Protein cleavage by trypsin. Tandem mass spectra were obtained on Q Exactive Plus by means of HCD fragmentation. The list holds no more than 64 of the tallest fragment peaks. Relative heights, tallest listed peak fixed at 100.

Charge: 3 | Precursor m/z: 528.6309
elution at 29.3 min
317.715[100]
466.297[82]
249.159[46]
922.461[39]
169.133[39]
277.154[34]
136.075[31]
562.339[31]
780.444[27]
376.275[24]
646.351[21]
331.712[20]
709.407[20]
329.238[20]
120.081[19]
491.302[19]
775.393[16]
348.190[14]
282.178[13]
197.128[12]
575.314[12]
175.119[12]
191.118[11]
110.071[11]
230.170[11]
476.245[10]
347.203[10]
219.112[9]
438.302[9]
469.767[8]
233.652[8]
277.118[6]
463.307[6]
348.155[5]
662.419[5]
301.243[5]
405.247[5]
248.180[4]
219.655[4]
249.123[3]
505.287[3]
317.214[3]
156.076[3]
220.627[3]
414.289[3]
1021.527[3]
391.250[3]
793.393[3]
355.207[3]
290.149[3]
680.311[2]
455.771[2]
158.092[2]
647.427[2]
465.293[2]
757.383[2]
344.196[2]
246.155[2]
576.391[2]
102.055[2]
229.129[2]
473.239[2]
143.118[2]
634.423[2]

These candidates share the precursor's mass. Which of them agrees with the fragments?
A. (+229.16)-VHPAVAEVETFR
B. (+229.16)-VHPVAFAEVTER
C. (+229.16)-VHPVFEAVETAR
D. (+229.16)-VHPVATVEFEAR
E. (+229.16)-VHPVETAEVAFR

C.

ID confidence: very high
Explained peaks: 102.06 E immonium, 110.07 H immonium, 120.08 F immonium, 158.09 y1-NH3, 169.13 int(PV-CO), 175.12 y1, 197.13 int(PV), 229.13 y2-NH3, 230.17 cleaved tag, 233.65 b2++, 246.16 y2, 249.12 int(FE-CO), 277.12 int(FE), 282.18 b3++, 301.24 a1, 329.24 b1, 331.71 b4++, 344.20 int(PVF), 347.20 y3, 348.16 int(FEA), 405.25 b5++, 438.30 a2, 466.30 b2, 469.77 b6++, 473.24 int(PVFE), 476.25 y4, 505.29 b7++, 575.31 y5, 634.42 a4, 646.35 y6, 662.42 b4, 757.38 y7-H2O, 775.39 y7, 922.46 y8, 1021.53 y9